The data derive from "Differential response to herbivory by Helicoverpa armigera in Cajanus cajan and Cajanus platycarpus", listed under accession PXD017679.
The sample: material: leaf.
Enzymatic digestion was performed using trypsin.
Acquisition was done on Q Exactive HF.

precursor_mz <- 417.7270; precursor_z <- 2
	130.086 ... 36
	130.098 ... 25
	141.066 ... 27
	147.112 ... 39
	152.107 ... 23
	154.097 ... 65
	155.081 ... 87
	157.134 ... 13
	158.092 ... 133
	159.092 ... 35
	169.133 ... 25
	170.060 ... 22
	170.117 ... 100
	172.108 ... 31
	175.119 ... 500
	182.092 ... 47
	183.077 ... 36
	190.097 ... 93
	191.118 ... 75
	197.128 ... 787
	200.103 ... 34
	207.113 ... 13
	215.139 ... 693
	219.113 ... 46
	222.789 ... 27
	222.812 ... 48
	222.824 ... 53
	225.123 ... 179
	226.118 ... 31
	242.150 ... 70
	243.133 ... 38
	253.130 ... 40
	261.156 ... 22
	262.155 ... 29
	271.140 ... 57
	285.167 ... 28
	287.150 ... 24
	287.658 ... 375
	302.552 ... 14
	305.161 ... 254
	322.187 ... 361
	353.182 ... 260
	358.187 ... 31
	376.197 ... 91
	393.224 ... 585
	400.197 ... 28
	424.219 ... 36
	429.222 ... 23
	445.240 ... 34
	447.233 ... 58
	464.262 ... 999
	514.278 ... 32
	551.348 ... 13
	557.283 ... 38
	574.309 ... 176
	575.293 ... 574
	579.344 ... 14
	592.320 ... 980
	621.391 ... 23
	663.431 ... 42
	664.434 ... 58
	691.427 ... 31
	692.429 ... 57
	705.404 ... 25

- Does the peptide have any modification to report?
  None to report.

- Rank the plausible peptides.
    EIQAAFR (prob. 99%)

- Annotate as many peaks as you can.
  464.26 = y(4); 592.32 = y(5); 215.14 = a(2); 393.22 = y(3); 575.29 = y(5)-NH3; 175.12 = y(1); 322.19 = y(2); 353.18 = b(3)-H2O; 305.16 = y(2)-NH3; 225.12 = b(2)-H2O; 158.09 = y(1)-NH3; 376.20 = y(3)-NH3; 191.12 = internal-AF-CO; 242.15 = internal-IQ; 447.23 = y(4)-NH3; 271.14 = internal-QAA; 219.11 = internal-AF; 243.13 = b(2); 424.22 = b(4)-H2O; 200.10 = internal-QA; 172.11 = internal-QA-CO; 705.40 = y(6)